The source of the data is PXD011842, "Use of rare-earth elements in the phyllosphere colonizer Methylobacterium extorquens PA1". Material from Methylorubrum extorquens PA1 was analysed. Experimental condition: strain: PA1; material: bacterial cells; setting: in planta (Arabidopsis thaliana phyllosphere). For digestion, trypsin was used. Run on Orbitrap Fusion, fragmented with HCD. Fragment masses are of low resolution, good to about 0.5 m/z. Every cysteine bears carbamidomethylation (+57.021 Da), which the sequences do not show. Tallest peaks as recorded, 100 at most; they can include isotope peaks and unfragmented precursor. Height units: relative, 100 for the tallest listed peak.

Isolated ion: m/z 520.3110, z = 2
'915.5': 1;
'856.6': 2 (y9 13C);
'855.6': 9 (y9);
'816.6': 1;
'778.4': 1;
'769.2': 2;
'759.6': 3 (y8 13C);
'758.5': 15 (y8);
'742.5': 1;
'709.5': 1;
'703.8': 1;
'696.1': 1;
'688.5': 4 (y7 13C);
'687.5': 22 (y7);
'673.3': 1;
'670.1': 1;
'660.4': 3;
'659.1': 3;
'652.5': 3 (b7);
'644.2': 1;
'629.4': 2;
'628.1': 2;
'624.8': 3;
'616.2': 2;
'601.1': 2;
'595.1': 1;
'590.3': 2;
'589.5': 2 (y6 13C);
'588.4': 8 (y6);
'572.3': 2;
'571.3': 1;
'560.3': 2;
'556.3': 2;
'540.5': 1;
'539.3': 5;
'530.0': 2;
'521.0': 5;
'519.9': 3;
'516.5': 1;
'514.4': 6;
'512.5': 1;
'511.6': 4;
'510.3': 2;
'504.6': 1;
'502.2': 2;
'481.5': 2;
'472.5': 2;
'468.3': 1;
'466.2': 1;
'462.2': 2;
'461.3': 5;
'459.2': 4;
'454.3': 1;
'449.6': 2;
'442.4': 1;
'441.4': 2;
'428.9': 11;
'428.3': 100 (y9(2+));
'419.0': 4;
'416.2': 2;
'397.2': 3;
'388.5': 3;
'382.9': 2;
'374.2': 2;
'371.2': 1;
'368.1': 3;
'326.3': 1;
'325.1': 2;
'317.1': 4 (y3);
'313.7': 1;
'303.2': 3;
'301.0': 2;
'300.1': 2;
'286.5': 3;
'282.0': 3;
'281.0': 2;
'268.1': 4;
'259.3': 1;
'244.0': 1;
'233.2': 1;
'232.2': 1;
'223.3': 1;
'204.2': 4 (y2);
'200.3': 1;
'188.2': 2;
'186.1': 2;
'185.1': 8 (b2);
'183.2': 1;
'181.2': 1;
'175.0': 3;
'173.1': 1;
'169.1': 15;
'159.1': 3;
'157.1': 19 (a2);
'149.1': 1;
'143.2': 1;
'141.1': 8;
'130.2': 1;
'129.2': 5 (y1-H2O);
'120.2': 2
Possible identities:
  ALPAVEAALGK, 0.99
Calculated mass: 1038.6073 Da
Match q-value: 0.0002
Residues the ladder does not order: A1-L2, E6-A7, G10-K11